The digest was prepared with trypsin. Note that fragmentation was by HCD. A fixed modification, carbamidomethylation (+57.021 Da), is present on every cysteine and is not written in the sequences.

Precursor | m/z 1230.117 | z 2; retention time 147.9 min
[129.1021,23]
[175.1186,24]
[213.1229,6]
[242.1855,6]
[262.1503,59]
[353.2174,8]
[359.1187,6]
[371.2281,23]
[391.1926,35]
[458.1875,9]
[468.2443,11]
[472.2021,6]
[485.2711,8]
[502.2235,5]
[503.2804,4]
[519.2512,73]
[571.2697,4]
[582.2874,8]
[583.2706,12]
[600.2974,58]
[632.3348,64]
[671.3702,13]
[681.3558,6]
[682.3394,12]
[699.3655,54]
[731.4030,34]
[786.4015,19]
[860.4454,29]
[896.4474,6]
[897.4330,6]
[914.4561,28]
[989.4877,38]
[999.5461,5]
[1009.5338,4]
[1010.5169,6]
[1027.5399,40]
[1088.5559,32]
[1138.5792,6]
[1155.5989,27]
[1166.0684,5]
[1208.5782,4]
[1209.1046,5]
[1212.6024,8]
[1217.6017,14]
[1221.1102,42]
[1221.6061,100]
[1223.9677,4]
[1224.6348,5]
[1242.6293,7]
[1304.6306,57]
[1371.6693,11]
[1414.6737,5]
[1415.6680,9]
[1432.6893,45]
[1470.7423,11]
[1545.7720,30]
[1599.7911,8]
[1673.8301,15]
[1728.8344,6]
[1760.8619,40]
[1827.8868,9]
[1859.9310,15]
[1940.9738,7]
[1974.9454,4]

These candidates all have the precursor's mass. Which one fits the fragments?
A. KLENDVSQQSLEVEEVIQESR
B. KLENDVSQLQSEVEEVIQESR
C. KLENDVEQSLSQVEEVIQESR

Candidate B. Matched b and y ions per candidate: 30 for A, 34 for B and 25 for C.

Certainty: 0.99
Peaks accounted for: y1 175.1186 | b2 242.1855 | y2 262.1503 | b3-H2O 353.2174 | int. END 359.1187 | b3 371.2281 | y3 391.1926 | int. ENDV 458.1875 | b4-NH3 468.2443 | int. LEND 472.2021 | b4 485.2711 | y4-NH3 502.2235 | y4 519.2512 | b5-H2O 582.2874 | b5-NH3 583.2706 | b5 600.2974 | y5 632.3348 | a6 671.3702 | b6-H2O 681.3558 | b6-NH3 682.3394 | b6 699.3655 | y6 731.4030 | b7 786.4015 | y7 860.4454 | b8-H2O 896.4474 | b8-NH3 897.4330 | b8 914.4561 | y8 989.4877 | a9 999.5461 | b9-H2O 1009.5338 | b9-NH3 1010.5169 | b9 1027.5399 | y9 1088.5559 | b10-NH3 1138.5792 | b10 1155.5989 | y20²⁺ 1166.0684 | y10 1217.6017 | p-H2O²⁺ 1221.1102 | p-NH3²⁺ 1221.6061 | b11 1242.6293 | y11 1304.6306 | b12 1371.6693 | y12-H2O 1414.6737 | y12-NH3 1415.6680 | y12 1432.6893 | b13 1470.7423 | y13 1545.7720 | b14 1599.7911 | y14 1673.8301 | b15 1728.8344 | y15 1760.8619 | b16 1827.8868 | y16 1859.9310 | b17 1940.9738 | y17 1974.9454